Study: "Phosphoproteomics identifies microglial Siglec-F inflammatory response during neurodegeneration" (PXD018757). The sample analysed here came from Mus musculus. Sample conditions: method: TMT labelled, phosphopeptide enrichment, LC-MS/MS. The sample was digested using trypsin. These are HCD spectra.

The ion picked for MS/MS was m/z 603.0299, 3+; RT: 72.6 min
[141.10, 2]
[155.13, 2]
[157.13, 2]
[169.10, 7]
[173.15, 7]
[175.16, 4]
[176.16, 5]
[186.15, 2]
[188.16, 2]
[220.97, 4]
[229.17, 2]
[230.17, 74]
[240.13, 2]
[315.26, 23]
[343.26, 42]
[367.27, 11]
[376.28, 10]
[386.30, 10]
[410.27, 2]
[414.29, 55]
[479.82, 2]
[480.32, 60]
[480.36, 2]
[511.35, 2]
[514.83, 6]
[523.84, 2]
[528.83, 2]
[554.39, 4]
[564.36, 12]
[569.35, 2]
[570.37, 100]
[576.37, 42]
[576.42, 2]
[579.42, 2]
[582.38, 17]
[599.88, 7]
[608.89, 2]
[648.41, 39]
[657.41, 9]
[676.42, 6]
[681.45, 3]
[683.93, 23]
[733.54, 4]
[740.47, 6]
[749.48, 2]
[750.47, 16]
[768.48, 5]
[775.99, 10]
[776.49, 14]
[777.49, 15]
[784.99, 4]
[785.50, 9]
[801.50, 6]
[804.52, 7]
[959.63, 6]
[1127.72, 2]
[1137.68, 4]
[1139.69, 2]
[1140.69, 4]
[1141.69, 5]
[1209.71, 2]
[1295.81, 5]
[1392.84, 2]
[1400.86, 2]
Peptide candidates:
- (+229.16)-LAPAVS(+79.97)PEK(+229.16)K(+229.16) [very high]
Molecular formula: C71[13C]12H143N15[15N]3O23P | Precursor error: +3.0 ppm | Explained intensity: 71% | Protein match: Cystin-1 (Cys1, Q8R4T1) | Organism: Mus musculus | Order not shown by the fragments: P7-E8
Peak assignments:
[141.10, 2] int(AP-CO)
[155.13, 2] none
[157.13, 2] none
[169.10, 7] int(AP)
[173.15, 7] none
[175.16, 4] none
[176.16, 5] none
[186.15, 2] none
[188.16, 2] none
[220.97, 4] none
[229.17, 2] none
[230.17, 74] tag ion
[240.13, 2] int(APA)
[315.26, 23] a1
[343.26, 42] b1
[367.27, 11] y2^2
[376.28, 10] y1
[386.30, 10] a2
[410.27, 2] none
[414.29, 55] b2
[479.82, 2] none
[480.32, 60] y4^2
[480.36, 2] none
[511.35, 2] b3
[514.83, 6] y5-H3PO4^2
[523.84, 2] none
[528.83, 2] none
[554.39, 4] a4
[564.36, 12] none
[569.35, 2] none
[570.37, 100] precursor-H3PO4^3
[576.37, 42] none
[576.42, 2] none
[579.42, 2] none
[582.38, 17] b4
[599.88, 7] y7-H3PO4^2
[608.89, 2] none
[648.41, 39] y8-H3PO4^2
[657.41, 9] none
[676.42, 6] none
[681.45, 3] b5
[683.93, 23] y9-H3PO4^2
[733.54, 4] y2
[740.47, 6] none
[749.48, 2] none
[750.47, 16] b6-H3PO4
[768.48, 5] none
[775.99, 10] none
[776.49, 14] none
[777.49, 15] none
[784.99, 4] none
[785.50, 9] none
[801.50, 6] none
[804.52, 7] none
[959.63, 6] y4
[1127.72, 2] y6-H3PO4
[1137.68, 4] none
[1139.69, 2] none
[1140.69, 4] none
[1141.69, 5] none
[1209.71, 2] none
[1295.81, 5] y8-H3PO4
[1392.84, 2] none
[1400.86, 2] none